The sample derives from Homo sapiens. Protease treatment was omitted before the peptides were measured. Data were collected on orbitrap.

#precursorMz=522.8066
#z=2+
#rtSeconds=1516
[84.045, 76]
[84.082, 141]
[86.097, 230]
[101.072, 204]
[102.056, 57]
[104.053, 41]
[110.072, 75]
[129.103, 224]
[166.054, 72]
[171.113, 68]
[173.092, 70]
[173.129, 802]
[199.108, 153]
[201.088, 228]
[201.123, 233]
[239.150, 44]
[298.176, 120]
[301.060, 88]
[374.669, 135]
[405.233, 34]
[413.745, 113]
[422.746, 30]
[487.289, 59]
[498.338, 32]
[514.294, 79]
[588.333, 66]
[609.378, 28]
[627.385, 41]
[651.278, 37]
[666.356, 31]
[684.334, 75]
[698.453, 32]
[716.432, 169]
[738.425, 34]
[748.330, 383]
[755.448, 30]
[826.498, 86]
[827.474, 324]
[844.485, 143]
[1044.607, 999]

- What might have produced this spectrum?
  SLQKKIQEA, 99%

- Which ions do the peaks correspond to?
  1044.607 -> prec; 173.129 -> a2; 201.123 -> b2; 86.097 -> imm L/I; 201.088 -> y2-H2O; 101.072 -> imm Q; 716.432 -> y6; 844.485 -> y7; 84.082 -> imm K-NH3; 413.745 -> y7-H2O++; 514.294 -> prec-NH3++; 84.045 -> imm E-H2O; 588.333 -> y5; 102.056 -> imm E; 698.453 -> b6; 498.338 -> int LQKK; 422.746 -> y7++

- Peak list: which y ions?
  y5, y6 and y7.